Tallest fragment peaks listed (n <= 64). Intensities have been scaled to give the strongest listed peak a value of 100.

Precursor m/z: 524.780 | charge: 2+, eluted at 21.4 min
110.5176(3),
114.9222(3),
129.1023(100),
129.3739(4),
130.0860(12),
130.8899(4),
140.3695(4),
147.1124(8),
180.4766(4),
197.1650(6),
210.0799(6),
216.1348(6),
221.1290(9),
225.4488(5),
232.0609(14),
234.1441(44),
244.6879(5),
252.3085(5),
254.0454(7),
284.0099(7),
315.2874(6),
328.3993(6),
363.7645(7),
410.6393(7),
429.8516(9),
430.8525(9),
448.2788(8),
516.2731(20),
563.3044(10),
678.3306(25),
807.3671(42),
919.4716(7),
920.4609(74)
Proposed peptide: KLEN(+0.98)DTISK
Confidence in the match: 99%
Mods: deamidation on N4 | Theoretical neutral mass: 1047.5448 Da | Share of listed intensity explained: 71% | Cleavages seen: 7 of 8 | Protein: Coiled-coil domain-containing protein 6 (CCDC6, Q16204) | Species: Homo sapiens | Residues the ladder does not order: T6-I7
Peak annotations:
- 129.1023: y1-H2O
- 130.0860: y1-NH3
- 147.1124: y1
- 216.1348: y2-H2O
- 234.1441: y2
- 448.2788: y4
- 516.2731: precursor-NH3^2+
- 563.3044: y5
- 678.3306: y6
- 807.3671: y7
- 920.4609: y8

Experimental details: organism=Homo sapiens. Proteolysis was carried out with trypsin. Method used for fragmentation: HCD.